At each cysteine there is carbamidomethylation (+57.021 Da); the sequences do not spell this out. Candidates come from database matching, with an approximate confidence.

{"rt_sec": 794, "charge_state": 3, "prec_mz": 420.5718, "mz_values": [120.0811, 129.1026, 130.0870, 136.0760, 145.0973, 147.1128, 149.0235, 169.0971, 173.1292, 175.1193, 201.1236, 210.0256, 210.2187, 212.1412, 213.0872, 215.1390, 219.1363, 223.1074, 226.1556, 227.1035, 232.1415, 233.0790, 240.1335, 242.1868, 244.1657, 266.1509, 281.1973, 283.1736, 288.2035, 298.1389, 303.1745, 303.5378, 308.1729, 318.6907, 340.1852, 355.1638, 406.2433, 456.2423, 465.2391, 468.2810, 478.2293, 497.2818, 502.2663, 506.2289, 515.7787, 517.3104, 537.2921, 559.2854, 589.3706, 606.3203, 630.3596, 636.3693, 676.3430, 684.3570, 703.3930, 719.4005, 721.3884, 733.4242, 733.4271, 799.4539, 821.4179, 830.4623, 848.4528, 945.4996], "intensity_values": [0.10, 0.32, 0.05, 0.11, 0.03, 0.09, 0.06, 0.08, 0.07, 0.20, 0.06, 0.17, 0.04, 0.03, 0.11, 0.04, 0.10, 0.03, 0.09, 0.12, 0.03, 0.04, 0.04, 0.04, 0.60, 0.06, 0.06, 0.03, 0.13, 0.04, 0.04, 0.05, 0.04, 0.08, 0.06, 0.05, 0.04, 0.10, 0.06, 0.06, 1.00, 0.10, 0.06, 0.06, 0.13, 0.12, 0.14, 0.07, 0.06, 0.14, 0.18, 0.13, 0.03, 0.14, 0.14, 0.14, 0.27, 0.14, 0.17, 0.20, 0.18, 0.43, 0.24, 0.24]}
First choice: APELKPPAPDPK 99%
Mods: none | Molecular formula: C58H94N14O17 | Calculated monoisotopic mass: 1258.6921 Da | Precursor mass error: +1.1 ppm | Share of listed intensity explained: 41% | Backbone bonds with an ion: 8 of 11 | Order not shown by the fragments: A1-P2, L4-K5, P9-D10
Marked peaks:
  147.11 y1
  244.17 y2
  456.24 y4
  721.39 y7
  169.10 b2
  298.14 b3
  636.37 b6
  318.69 b6^2
  733.42 b7
  129.10 y1-H2O
  130.09 y1-NH3
  226.16 y2-H2O
  606.32 y6-H2O
  266.15 PPA internal
  340.19 PEL internal
  468.28 PELK internal
  478.23 PPAPD internal

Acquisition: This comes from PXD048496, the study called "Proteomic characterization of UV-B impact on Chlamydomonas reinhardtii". The biological material was derived from Chlamydomonas reinhardtii. Cells disrupted with glass beads; membrane-enriched pellet solubilized in SDS/Laemmli, stacked in NuPAGE gel, in-gel trypsin digestion; nanoLC-MS/MS on a C18 column with 120-min gradient, Q Exactive HF, label-free. Digestion enzyme: trypsin. Note that the instrument was Q Exactive HF.